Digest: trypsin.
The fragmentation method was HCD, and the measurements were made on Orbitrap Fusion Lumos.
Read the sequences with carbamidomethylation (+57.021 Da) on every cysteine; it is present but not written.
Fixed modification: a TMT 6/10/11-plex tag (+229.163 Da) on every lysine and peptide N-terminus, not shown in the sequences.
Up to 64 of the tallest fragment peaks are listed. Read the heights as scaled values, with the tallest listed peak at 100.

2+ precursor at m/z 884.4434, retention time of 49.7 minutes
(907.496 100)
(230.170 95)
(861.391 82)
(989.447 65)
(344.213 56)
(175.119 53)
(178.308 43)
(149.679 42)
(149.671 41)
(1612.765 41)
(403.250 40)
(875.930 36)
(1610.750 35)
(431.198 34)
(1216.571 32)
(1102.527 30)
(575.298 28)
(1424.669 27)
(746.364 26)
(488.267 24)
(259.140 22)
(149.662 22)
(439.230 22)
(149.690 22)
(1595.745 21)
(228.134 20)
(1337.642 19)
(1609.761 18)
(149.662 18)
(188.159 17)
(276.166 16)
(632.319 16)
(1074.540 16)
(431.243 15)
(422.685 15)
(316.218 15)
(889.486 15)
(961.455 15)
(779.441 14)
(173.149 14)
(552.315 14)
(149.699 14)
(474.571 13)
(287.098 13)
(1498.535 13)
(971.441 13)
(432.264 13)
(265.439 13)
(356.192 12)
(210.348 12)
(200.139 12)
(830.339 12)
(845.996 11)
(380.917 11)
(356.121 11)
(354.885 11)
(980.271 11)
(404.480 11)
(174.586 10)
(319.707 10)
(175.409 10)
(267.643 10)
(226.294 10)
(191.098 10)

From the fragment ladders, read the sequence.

Charge 2+ and m/z 884.4434 put the neutral mass of the precursor at 1766.872 Da.

y series, read from the C-terminus, starting from water plus a proton (19.018):
y1 175.119: +156.101 = R
y2 276.166: +101.047 = T
y3 439.230: +163.064 = Y
y4 552.315: +113.085 = L/I
y6 779.441: +227.126 = possibly A + R, or L/I + N, or Q + V
y7 907.496: +128.055 = Q
y(n) 1337.642: +430.146 = a gap that this step does not resolve
y(n) 1424.669: +87.027 = S
Beyond the last y ion, up to the whole peptide (MH+): 343.21 = N with the terminal +229.16

The b series goes from the N-terminus, and its starting value is a proton (1.007):
b1 344.213: +343.206 = N with the terminal +229.16
b2 431.243: +87.030 = S
b3 488.267: +57.024 = G
b4 575.298: +87.031 = S
b5 632.319: +57.021 = G
b6 746.364: +114.045 = N
b7 861.391: +115.027 = D
b8 989.447: +128.056 = Q
b9 1102.527: +113.080 = L/I
b10 1216.571: +114.044 = N

Calculated mass 1766.875 Da; matched peptide NSGSGNDQLNIYTR. The mass differences alone cannot distinguish L from I.

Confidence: firm
Peaks accounted for: 907.496 = y7, 230.170 = intact tag, 861.391 = b7, 989.447 = b8, 344.213 = b1, 175.119 = y1, 403.250 = a2, 875.930 = parent-NH3 2+, 1216.571 = b10, 1102.527 = b9, 575.298 = b4, 1424.669 = y13, 746.364 = b6, 488.267 = b3, 259.140 = y2-NH3, 439.230 = y3, 228.134 = internal LN, 1337.642 = y12, 276.166 = y2, 632.319 = b5, 1074.540 = a9, 431.243 = b2, 316.218 = a1, 889.486 = y7-H2O, 961.455 = a8, 779.441 = y6, 552.315 = y4, 287.098 = internal GND, 971.441 = b8-H2O, 356.192 = internal QLN, 200.139 = internal LN-CO